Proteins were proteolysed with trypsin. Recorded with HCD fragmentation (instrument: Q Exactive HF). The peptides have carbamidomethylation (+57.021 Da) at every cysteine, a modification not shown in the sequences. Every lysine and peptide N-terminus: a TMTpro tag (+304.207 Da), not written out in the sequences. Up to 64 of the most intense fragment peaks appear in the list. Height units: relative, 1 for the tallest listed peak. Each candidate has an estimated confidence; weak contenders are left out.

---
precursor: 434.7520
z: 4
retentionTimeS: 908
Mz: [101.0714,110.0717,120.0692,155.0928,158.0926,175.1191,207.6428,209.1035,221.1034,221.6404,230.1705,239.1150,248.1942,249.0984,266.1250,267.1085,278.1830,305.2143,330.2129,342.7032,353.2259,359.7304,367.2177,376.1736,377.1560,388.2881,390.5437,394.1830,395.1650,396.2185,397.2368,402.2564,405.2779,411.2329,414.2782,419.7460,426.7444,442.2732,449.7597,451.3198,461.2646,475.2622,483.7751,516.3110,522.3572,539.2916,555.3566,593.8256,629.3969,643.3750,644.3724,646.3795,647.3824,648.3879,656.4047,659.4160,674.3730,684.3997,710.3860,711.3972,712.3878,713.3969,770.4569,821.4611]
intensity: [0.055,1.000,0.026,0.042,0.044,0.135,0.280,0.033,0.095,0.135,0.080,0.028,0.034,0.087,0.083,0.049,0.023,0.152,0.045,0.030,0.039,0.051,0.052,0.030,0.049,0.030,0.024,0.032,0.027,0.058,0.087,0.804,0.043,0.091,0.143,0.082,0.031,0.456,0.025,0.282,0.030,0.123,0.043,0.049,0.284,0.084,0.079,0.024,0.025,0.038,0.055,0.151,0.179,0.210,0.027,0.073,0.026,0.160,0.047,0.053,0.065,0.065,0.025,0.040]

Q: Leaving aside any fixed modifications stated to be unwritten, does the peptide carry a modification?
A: The answer is no.

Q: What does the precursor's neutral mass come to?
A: By the relation M = (m/z − 1.00728) × 4, M is 1734.979 Da.

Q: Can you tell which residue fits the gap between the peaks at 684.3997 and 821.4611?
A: The separation is 137.0614, consistent with histidine (H) at residue mass 137.0589.

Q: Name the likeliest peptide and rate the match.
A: HLEHQQHAK
ID confidence: secure, 99%

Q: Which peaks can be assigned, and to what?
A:
- 101.0714: Imm-Q
- 110.0717: Imm-H
- 209.1035: internal HA
- 221.6404: b1^2+
- 239.1150: internal EH-CO
- 249.0984: internal EH-H2O
- 266.1250: internal HQ
- 267.1085: internal EH
- 278.1830: b2^2+
- 305.2143: intact tag
- 330.2129: y3^2+
- 342.7032: b3^2+
- 377.1560: internal EHQ-H2O
- 394.1830: internal HQQ
- 395.1650: internal EHQ
- 411.2329: b4^2+
- 414.2782: a1
- 442.2732: b1
- 449.7597: y5-NH3^2+
- 451.3198: y1
- 475.2622: b5^2+
- 522.3572: y2
- 539.2916: b6^2+
- 555.3566: b2
- 656.4047: a3
- 659.4160: y3
- 684.3997: b3
- 821.4611: b4

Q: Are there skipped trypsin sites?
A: No, none.

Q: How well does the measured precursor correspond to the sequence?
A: Error in ppm: +0.8 (calculated m/z 434.7516).

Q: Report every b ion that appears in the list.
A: b1, b2, b3, b4, b5 and b6.

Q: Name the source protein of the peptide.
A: AT4g30010/F6G3_40 (At4g30010, Q9SZV4), residues 77 to 85.